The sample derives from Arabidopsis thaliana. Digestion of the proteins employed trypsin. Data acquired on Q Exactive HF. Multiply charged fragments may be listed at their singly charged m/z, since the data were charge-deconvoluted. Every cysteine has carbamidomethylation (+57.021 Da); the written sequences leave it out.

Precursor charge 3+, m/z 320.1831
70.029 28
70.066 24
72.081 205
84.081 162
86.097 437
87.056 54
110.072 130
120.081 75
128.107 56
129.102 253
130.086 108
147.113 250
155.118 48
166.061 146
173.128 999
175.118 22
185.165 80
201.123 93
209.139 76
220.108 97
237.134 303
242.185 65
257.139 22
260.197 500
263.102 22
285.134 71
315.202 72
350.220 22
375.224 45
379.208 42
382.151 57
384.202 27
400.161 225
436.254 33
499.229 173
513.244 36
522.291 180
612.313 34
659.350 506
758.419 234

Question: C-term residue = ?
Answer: The residue is lysine (K).

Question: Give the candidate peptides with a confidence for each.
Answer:
  SIVHFDLK [near certain]

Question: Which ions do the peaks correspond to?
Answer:
72.081	imm. V
84.081	imm. K-NH3
86.097	imm. L/I
110.072	imm. H
120.081	imm. F
129.102	y1-H2O+
130.086	y1-NH3+
147.113	y1+
173.128	a2+
201.123	b2+
209.139	VH-CO internal
237.134	VH internal
242.185	y2-H2O+
257.139	HF-CO internal
260.197	y2+
263.102	FD internal
285.134	HF internal
350.220	IVH internal
375.224	y3+
384.202	VHF internal
400.161	HFD internal
436.254	y7++
499.229	VHFD internal
513.244	HFDL internal
522.291	y4+
659.350	y5+
758.419	y6+

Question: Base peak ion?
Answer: m/z 173.128 represents a2+, namely the first 2 residues (SI), charge 1+, minus CO.